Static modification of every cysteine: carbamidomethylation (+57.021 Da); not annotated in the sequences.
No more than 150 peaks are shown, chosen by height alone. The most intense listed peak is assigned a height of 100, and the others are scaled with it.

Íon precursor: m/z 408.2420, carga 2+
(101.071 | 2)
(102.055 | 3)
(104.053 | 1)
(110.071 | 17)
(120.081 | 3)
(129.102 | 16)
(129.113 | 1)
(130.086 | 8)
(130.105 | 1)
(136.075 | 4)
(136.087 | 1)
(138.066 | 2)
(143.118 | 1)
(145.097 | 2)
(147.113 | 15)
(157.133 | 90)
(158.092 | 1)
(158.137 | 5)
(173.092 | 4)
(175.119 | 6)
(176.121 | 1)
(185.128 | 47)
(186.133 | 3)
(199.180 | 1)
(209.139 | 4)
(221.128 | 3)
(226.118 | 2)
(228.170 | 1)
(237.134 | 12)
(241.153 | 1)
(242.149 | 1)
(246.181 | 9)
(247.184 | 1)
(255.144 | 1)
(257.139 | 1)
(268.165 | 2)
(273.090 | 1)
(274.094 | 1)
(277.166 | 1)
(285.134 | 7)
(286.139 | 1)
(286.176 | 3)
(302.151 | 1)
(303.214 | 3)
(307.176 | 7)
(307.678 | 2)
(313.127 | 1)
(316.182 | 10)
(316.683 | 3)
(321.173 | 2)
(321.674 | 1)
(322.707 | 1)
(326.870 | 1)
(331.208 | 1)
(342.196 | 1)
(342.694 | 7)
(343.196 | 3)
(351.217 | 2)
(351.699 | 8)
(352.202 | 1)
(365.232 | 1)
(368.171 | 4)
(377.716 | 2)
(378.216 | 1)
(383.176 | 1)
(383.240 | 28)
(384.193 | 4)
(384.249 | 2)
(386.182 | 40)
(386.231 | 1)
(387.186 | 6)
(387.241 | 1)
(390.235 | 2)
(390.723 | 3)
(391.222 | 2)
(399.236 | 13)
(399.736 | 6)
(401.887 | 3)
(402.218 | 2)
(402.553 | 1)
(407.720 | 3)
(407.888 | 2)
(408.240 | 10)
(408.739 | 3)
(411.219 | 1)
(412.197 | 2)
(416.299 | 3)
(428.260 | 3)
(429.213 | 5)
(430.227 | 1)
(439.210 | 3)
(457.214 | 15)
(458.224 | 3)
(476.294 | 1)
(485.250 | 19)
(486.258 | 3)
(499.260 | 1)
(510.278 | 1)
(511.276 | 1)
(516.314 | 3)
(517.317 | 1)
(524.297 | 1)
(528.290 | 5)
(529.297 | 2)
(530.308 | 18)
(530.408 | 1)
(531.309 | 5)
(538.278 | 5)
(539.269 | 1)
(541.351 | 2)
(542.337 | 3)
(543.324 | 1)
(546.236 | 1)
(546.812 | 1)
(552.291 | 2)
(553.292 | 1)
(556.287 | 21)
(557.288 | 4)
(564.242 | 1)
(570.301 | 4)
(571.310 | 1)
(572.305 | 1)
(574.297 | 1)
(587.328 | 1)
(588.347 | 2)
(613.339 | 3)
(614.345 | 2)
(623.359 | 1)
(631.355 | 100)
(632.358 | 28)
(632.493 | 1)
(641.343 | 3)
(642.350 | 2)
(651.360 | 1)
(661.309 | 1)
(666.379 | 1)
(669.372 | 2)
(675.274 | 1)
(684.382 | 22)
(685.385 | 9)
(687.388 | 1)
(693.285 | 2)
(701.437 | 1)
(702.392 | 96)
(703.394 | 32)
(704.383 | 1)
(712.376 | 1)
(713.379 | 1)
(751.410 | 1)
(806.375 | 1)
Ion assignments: y1 147.113, y2 246.181, y3 383.240, y4 530.308, y5 631.355, y5^2 316.182, y6 702.392, y6^2 351.699, b2 185.128, b3 286.176, b5 570.301, b6 669.372, y1-H2O 129.102, y1-NH3 130.086, y2-H2O 228.170, y5-H2O 613.339, y5-H2O^2 307.176, y6-H2O 684.382, y6-H2O^2 342.694, b3-H2O 268.165, b5-H2O 552.291, b6-H2O 651.360, a2 157.133, prec-H2O^2 399.236, prec^2 408.240, AT-CO internal 145.097, AT internal 173.092, HV-CO internal 209.139, HV internal 237.134, FH-CO internal 257.139, FH internal 285.134, TFH-H2O internal 368.171, TFH internal 386.182, TFHV internal 485.250, Imm-H 110.071, Imm-F 120.081, y1-H2O 13C 130.105, a2 13C 158.137, b2 13C 186.133, y2 13C 247.184, FH internal 13C 286.139, y5-H2O^2 13C 307.678, y5^2 13C 316.683, y6-H2O^2 13C 343.196, y6^2 13C 352.202, TFH internal 13C 387.186, prec-H2O^2 13C 399.736, prec^2 13C 408.739, TFHV internal 13C 486.258, y4 13C 531.309, b5-H2O 13C 553.292, b5 13C 571.310, y5-H2O 13C 614.345, y5 13C 632.358, y6-H2O 13C 685.385, y6 13C 703.394
Top candidate: LATFHVK
Conf.: 99%
Close rivals: none close
Elemental formula: C39H62N10O9 | Theoretical neutral mass: 814.4701 Da | Precursor mass error: -0.8 ppm | Explained intensity: 79% | Bonds covered: 6 of 6 | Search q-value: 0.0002 | Order taken from the database: none

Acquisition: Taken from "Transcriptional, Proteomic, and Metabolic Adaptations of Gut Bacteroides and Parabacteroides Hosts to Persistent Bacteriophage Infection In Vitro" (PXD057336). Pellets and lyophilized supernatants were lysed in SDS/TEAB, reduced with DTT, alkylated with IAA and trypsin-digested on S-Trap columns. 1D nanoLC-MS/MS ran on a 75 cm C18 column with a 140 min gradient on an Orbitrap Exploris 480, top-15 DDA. Digestion enzyme: trypsin. Spectra were recorded on Orbitrap Exploris 480 using HCD fragmentation.